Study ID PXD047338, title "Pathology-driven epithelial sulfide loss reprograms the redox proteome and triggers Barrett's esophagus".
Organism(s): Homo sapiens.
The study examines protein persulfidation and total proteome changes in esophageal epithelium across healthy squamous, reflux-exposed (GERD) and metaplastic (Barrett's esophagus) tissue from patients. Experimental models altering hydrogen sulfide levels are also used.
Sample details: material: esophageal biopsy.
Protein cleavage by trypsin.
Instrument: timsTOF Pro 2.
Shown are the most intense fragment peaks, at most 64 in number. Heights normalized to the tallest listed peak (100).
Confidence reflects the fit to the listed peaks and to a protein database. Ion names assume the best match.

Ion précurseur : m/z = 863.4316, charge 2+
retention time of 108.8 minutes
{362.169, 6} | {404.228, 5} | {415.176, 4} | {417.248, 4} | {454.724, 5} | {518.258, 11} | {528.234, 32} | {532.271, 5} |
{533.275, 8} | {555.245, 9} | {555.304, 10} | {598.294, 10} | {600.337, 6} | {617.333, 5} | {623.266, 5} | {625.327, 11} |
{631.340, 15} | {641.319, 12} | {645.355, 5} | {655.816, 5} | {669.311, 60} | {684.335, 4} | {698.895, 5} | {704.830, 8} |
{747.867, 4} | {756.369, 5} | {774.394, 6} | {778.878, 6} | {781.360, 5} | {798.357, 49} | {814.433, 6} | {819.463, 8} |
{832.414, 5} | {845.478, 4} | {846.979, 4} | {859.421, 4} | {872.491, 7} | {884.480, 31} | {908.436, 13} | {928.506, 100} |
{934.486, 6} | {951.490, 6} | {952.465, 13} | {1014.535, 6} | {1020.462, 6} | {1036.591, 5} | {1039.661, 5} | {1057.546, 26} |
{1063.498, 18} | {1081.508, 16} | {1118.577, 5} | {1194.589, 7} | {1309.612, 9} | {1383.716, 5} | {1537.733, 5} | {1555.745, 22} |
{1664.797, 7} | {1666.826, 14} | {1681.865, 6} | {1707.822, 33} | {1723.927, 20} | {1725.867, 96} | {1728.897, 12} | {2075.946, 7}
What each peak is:
518.258,y4
631.340,y5 +I
928.506,y8 +PTV
1081.508,y9 +E[Cation:Al]
1194.589,y10 +L
1309.612,y11 +D
1555.745,y13 +FV
417.248,b4
532.271,b5 +D
645.355,b6 +L
798.357,b7 +E[Cation:Al]
814.433,y7-17
1063.498,y9-18
1537.733,y13-18
1725.867,precursor
362.169,FVD internal
Candidate peptides:
1. AVFVDLEPTVIDEVR with an aluminium ion in place of three protons (+23.958 Da); the site is not settled	90%
Precursor neutral mass: 1724.849 Da